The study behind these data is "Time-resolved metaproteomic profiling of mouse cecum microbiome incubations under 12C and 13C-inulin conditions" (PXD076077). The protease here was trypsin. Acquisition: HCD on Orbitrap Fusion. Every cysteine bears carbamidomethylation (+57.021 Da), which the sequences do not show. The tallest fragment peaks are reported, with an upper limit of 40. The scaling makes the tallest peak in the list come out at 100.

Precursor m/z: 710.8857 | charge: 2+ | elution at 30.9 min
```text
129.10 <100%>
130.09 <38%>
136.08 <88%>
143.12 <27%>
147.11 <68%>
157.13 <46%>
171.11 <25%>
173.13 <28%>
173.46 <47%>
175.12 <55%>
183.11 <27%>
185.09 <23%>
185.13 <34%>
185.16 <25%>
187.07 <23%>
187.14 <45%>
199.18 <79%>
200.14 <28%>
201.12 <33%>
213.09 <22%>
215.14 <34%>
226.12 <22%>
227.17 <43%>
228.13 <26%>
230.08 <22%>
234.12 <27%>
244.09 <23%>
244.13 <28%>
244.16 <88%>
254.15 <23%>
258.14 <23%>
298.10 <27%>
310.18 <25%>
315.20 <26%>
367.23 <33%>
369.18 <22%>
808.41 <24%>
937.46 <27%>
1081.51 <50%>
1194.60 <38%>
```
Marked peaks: a2 (199.18), y1 (175.12), y11 (1081.51), b2 (227.17), y12 (1194.60), y9 (937.46), y8 (808.41), internal LGS (258.14)
Top candidate: LILGSETASTVSSR (0.90)
Modified residues: none
Formula: C59H105N17O23
Mass error: -0.1 ppm
Intensity explained: 23%
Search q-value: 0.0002
Residues whose order the peaks leave open: G4-S5, T7-S13